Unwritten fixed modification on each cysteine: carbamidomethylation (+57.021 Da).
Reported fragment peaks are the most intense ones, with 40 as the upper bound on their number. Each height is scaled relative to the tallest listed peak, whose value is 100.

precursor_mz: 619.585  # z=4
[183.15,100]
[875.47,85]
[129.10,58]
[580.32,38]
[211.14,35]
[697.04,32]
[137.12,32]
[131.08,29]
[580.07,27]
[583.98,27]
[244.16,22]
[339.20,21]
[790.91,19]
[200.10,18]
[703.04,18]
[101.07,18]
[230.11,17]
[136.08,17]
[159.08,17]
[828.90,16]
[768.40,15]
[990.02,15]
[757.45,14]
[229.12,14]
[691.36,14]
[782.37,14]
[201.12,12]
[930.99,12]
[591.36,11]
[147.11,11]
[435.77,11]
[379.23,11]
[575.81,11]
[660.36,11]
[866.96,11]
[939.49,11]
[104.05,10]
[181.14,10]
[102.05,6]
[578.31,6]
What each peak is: 147.11 [y(1) +K] | 757.45 [y(6)] | 379.23 [y(6)(2+)] | 435.77 [y(7)(2+) +L] | 875.47 [y(15)(2+)] | 583.98 [y(15)(3+)] | 939.49 [y(16)(2+) +Q] | 990.02 [y(17)(2+) +T] | 660.36 [y(17)(3+)] | 703.04 [y(18)(3+) +Q] | 580.07 [y(20)(4+) +PI] | 159.08 [b(2) +SA] | 691.36 [b(19)(3+)] | 129.10 [y(1)-18] | 866.96 [y(15)-17(2+)] | 930.99 [y(16)-17(2+)] | 580.32 [b(6)-18] | 131.08 [a(2)] | 339.20 [internal-PIQ] | 101.07 [immonium Q] | 102.05 [immonium E]
Best candidate: SAPIQTQPEARPEAELPKKQEK (highly likely)
Elemental formula: C107H179N31O36 | Calculated monoisotopic mass: 2474.3129 Da | Explained intensity: 53% | Cleavages seen: 9 of 21 | Species: Homo sapiens | Observed mass: 2474.311 Da | Order taken from the database: S1-A2, P3-I4, P8-E15, P17-K19, Q20-E21

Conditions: Organism: Homo sapiens. The sample: material: cell lysate; method: SILAC, Q Exactive; silac pair: MCF-10A vs MCF-7. Digest: trypsin. Note that fragmentation was by HCD.